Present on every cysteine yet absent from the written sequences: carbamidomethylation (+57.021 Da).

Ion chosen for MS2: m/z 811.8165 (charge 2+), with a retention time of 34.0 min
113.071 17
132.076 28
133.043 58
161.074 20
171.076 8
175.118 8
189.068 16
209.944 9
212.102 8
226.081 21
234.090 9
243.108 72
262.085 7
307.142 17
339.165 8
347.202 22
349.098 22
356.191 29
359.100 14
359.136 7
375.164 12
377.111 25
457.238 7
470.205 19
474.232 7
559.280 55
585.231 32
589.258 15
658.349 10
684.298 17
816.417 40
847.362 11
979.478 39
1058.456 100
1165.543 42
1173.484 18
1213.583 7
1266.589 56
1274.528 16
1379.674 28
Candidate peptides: {"GMCTDPNYVDYCK": 0.99}
PTMs: only the fixed ones; Error: -1.6 ppm; Explained intensity: 44%
Matched peaks: y2 at 307.142; y3 at 470.205; y4 at 585.231; y5 at 684.298; y6 at 847.362; y8 at 1058.456; y9 at 1173.484; y10 at 1274.528; b2 at 189.068; b3 at 349.098; a2 at 161.074; CTD-H2O internal at 359.100; PNY internal at 375.164; CTD internal at 377.111; PNYV internal at 474.232; PNYVD internal at 589.258; immonium C(cam) at 133.043
Likely co-fragmented peptide: NQLTGEYGTVPDTAR/2 at m/z 811.39, with y1 at 175.118; b2 at 243.108; y3 at 347.202; b3 at 356.191; b4 at 457.238; y5 at 559.280; y6 at 658.349; y8 at 816.417; y9 at 979.478; y11 at 1165.543; y12 at 1266.589; y13 at 1379.674

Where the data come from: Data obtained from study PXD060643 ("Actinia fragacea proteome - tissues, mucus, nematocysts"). Source species: Actinia fragacea. Recorded for this sample: extract: SDT buffer protein extract, trypsin digest. The digest was prepared with trypsin. Acquired on Q Exactive HF.